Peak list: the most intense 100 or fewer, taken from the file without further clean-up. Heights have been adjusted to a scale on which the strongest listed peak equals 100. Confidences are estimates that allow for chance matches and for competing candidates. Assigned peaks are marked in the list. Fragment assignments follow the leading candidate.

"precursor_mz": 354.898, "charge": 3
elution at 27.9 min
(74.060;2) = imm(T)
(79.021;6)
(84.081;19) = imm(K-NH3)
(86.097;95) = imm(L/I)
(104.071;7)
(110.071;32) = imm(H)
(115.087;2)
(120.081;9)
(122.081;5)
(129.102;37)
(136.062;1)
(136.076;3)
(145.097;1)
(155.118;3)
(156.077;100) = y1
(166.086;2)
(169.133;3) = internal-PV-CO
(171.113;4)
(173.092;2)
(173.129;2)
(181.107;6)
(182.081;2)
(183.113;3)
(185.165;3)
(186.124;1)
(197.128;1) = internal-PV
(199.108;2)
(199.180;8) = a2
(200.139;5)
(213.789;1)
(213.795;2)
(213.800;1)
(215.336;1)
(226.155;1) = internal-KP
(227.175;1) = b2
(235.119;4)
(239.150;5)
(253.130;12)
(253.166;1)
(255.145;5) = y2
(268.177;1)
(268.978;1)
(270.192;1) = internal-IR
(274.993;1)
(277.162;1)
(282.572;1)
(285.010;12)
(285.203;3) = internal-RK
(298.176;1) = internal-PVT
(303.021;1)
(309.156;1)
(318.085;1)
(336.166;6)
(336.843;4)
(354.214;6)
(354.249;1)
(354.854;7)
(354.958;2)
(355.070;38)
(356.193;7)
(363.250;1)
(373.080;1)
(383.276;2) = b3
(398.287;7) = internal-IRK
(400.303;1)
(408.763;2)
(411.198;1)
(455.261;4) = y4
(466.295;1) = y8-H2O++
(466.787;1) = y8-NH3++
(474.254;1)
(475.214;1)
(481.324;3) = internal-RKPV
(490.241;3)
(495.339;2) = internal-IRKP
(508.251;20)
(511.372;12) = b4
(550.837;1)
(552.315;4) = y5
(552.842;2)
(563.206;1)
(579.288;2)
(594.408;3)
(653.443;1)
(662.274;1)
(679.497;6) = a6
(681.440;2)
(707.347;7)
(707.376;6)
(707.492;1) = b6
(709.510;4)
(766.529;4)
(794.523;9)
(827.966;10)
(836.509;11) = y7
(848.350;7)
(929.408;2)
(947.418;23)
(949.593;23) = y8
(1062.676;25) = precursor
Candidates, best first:
1. IIRKPVTVH | 99%
Modified residues: none | Bond coverage: 8 of 8 | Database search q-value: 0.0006 | Precursor neutral mass: 1061.672 Da

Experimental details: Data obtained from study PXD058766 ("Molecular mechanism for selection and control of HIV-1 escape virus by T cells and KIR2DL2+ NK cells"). The study covers Homo sapiens and Human immunodeficiency virus 1. Sample conditions: strain: CD4.221-C*12:02; material: B lymphoblastoid cells; treatment: HIV-1 NL4-3 PolV472A infection; genotype: virus Pol V472A mutant; time: 3 days post infection; extract: HLA class I peptides (W6/32 immunoprecipitation); fraction: odd fraction pool. Undigested sample; no protease applied. Acquisition was done on Q Exactive HF.